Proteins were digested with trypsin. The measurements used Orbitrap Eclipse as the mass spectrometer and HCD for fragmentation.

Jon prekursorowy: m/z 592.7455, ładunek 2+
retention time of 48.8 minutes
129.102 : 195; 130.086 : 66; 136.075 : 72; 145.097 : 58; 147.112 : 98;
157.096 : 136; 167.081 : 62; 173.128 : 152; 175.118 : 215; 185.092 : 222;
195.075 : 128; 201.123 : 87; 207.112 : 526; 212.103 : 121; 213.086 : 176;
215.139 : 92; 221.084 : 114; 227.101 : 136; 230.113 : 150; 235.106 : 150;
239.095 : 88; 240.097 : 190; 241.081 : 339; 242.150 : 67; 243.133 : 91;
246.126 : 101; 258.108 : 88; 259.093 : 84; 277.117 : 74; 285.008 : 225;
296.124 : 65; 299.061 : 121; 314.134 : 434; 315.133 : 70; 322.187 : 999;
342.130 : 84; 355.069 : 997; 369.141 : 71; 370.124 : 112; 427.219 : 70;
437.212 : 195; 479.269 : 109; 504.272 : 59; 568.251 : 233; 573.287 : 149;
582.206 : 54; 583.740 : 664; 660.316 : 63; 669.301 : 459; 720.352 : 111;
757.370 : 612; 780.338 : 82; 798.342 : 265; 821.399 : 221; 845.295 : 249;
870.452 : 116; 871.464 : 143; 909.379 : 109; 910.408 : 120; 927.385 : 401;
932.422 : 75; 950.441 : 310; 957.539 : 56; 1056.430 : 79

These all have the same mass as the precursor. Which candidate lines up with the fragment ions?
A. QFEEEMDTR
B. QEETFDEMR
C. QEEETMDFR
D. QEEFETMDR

C (QEEETMDFR).

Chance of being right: 99%
Peak identities:
  175.118 y1
  230.113 a2
  240.097 b2-H2O
  241.081 b2-NH3
  258.108 b2
  322.187 y2
  369.141 b3-H2O
  370.124 b3-NH3
  437.212 y3
  568.251 y4
  583.740 p-H2O^2
  669.301 y5
  780.338 y6-H2O
  798.342 y6
  845.295 b7-H2O
  909.379 y7-H2O
  927.385 y7
  1056.430 y8
Another precursor seems to contribute: SPELPSPEAEK (2+), giving y1 147.112, b2 185.092, b3 314.134, b4 427.219, y5 573.287, y6 660.316, y7 757.370, y8 870.452